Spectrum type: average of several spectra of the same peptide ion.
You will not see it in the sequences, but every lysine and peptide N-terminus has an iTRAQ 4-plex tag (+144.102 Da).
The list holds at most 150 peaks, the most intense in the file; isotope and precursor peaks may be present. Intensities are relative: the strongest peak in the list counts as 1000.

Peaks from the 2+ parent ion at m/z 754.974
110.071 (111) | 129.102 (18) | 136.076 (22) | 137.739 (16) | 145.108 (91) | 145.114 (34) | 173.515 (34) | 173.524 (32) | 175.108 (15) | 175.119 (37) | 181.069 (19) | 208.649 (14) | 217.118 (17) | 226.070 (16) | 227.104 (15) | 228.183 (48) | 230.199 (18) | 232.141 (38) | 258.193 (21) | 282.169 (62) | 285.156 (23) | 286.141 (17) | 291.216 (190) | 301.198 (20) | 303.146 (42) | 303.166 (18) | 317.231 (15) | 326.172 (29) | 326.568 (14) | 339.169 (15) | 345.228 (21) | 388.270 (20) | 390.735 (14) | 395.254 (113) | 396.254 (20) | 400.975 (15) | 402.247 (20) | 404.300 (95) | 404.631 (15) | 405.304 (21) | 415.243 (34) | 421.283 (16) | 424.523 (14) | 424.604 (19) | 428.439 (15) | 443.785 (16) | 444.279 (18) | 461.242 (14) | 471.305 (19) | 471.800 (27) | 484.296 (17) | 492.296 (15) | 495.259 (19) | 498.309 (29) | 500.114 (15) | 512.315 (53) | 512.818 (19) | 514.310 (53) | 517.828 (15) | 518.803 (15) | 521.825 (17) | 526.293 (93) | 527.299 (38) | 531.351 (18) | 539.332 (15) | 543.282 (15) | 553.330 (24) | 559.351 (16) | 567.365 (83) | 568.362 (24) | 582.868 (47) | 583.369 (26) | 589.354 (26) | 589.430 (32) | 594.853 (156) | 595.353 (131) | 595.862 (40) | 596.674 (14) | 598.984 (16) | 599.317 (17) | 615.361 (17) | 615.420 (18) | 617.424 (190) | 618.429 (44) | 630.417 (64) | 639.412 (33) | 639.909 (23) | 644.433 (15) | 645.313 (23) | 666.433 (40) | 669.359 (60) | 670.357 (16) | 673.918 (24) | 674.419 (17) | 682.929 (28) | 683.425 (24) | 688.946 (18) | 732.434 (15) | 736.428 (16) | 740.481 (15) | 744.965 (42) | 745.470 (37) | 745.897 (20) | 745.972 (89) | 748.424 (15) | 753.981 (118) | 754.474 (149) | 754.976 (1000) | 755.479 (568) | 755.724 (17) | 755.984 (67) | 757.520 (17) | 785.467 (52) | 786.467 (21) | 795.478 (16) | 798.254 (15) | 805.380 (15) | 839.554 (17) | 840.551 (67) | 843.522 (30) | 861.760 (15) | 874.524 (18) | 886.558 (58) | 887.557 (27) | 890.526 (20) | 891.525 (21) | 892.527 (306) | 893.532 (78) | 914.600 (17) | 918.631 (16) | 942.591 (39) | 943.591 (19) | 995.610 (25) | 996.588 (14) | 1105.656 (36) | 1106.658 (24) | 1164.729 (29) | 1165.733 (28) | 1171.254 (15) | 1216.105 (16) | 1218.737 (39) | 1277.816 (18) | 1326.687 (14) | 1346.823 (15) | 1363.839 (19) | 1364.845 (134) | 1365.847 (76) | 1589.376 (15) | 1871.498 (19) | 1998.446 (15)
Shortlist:
1. SIKPEVYLK: 99%
PTMs: only the fixed ones; Calculated mass: 1507.9339 Da; Matched intensity: 51%; Bond coverage: 8 of 8
Fragment assignments: immonium Y = 136.076, cleaved tag = 145.108, b1 = 232.141, y1 = 291.216, a2 = 317.231, internal-PEV = 326.172, b2 = 345.228, y2 = 404.300, y2+i = 405.304, b6^2 = 471.800, b7^2 = 553.330, y3 = 567.365, y3+i = 568.362, y7^2 = 582.868, y7^2+i = 583.369, a3 = 589.430, b3 = 617.424, b3+i = 618.429, y8^2 = 639.412, y8^2+i = 639.909, y4 = 666.433, prec-H2O^2 = 745.972, prec^2 = 754.976, prec^2+i = 755.479, prec^2+2i = 755.984, y5 = 795.478, b5 = 843.522, y6-H2O = 874.524, y6 = 892.527, y6+i = 893.532, a6 = 914.600, b6 = 942.591, b6+i = 943.591, b7 = 1105.656, b7+i = 1106.658, y7 = 1164.729, y7+i = 1165.733, b8 = 1218.737, y8 = 1277.816

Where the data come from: This one is from Plasmodium falciparum. Fragmented using HCD.